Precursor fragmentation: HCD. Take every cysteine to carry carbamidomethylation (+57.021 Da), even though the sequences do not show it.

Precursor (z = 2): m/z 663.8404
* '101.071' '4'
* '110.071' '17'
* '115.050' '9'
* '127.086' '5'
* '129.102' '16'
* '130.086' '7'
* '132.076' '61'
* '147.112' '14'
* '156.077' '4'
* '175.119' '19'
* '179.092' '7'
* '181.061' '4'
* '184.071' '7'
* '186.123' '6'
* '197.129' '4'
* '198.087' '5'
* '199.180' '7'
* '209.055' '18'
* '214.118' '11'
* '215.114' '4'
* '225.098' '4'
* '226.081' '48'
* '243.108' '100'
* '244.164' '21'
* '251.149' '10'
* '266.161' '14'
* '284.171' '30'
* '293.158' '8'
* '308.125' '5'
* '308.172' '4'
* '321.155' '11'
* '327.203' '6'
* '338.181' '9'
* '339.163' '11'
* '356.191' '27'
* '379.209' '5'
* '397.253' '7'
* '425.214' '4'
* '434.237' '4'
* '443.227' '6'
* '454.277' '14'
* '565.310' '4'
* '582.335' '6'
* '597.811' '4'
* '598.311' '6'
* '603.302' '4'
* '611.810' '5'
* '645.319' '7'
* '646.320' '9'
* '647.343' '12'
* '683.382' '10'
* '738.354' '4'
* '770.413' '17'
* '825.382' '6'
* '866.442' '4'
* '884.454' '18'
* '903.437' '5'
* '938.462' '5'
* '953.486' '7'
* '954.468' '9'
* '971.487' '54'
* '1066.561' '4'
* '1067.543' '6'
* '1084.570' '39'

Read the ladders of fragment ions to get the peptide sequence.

In neutral form, the 2+ precursor at m/z 663.8404 has a mass of 1325.666 Da.

y ions in order from the C-terminus, measured from water plus a proton (19.018):
y1 147.112: +128.094 = K
y2 284.171: +137.059 = H
y3 397.253: +113.082 = L/I
y4 454.277: +57.024 = G
y5 582.335: +128.058 = Q
y6 683.382: +101.047 = T
y7 770.413: +87.031 = S
y8 884.454: +114.041 = N
y9 971.487: +87.033 = S
y10 1084.570: +113.083 = L/I
From the last y ion to the intact peptide (MH+): 242.10 = a gap, perhaps N + Q

In the b series, reading runs from the N-terminus and begins at a proton (1.007):
b2 243.108: +242.101 = a gap, perhaps N + Q
b3 356.191: +113.083 = L/I
b4 443.227: +87.036 = S

What the steps support is [gap 242.101]LSNSTQGLHK; they leave the rest open. Mass does not tell L from I, so L stands for either.

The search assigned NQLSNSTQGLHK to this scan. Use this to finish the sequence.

- NQ: calculated 242.102, observed 242.101
The whole peptide comes to 1325.669 Da, against 1325.666 measured.

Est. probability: 99%
Assigned peaks: 101.071 (immonium Q), 110.071 (immonium H), 129.102 (y(1)-H2O), 130.086 (y(1)-NH3), 147.112 (y(1)), 215.114 (a(2)), 225.098 (b(2)-H2O), 226.081 (b(2)-NH3), 243.108 (b(2)), 251.149 (internal LH), 266.161 (y(2)-H2O), 284.171 (y(2)), 308.172 (internal GLH), 338.181 (b(3)-H2O), 339.163 (b(3)-NH3), 356.191 (b(3)), 397.253 (y(3)), 425.214 (b(4)-H2O), 443.227 (b(4)), 454.277 (y(4)), 565.310 (y(5)-NH3), 582.335 (y(5)), 597.811 (y(11)-H2O(2+)), 598.311 (y(11)-NH3(2+)), 683.382 (y(6)), 770.413 (y(7)), 866.442 (y(8)-H2O), 884.454 (y(8)), 953.486 (y(9)-H2O), 954.468 (y(9)-NH3), 971.487 (y(9)), 1066.561 (y(10)-H2O), 1067.543 (y(10)-NH3), 1084.570 (y(10))